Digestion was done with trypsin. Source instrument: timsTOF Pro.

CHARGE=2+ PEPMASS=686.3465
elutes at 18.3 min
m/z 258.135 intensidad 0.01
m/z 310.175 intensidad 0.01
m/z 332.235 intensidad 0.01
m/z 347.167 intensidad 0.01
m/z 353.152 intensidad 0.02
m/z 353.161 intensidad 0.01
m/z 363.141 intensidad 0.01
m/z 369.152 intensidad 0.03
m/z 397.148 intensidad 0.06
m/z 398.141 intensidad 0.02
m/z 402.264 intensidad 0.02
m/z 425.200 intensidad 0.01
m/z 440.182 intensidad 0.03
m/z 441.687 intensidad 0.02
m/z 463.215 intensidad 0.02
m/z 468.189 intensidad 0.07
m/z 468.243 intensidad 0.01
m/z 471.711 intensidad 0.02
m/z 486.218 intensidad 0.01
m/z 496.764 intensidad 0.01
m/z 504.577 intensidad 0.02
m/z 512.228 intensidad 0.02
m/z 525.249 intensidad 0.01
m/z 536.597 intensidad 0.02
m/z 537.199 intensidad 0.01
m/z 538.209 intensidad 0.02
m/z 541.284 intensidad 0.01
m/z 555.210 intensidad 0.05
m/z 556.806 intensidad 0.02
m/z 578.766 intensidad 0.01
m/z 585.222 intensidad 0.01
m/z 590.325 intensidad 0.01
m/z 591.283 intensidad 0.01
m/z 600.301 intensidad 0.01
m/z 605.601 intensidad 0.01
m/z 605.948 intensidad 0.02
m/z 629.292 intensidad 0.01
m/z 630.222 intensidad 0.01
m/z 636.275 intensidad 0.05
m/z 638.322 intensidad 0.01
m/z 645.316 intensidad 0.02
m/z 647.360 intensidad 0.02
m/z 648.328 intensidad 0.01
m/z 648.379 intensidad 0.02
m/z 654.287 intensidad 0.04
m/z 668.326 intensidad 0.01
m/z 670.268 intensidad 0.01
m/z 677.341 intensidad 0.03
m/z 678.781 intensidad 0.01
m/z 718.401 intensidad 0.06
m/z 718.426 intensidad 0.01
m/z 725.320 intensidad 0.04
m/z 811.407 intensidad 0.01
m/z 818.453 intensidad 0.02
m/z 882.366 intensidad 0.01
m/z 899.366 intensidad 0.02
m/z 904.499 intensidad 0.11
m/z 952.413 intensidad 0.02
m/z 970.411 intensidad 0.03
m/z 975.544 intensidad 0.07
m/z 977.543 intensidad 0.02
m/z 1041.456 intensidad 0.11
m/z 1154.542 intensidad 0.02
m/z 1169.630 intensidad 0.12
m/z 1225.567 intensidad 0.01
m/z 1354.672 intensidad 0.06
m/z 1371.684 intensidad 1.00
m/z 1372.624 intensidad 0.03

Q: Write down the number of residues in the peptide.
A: Residues: 15.

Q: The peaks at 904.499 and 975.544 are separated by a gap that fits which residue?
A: Gap: 71.045 | Match: alanine (A) | Residue mass: 71.037

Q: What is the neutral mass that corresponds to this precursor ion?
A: It comes to 1370.678 Da, via (m/z − 1.00728) × 2.

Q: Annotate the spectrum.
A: 369.152 -> a4, 397.148 -> b4, 402.264 -> y4, 468.189 -> b5, 512.228 -> b12-H2O²⁺, 537.199 -> b6-H2O, 555.210 -> b6, 556.806 -> y12²⁺, 636.275 -> b7-H2O, 647.360 -> y7, 654.287 -> b7, 677.341 -> precursor-H2O²⁺, 718.401 -> y8, 725.320 -> b8, 904.499 -> y10, 952.413 -> b11-H2O, 970.411 -> b11, 975.544 -> y11, 1041.456 -> b12, 1154.542 -> b13, 1169.630 -> y13, 1225.567 -> b14, 1371.684 -> precursor

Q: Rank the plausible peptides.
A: SDGHASVASSAALAK
Chance of being right: 99%

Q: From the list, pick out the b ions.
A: b4, b5, b6, b7, b8, b11, b12, b13 and b14.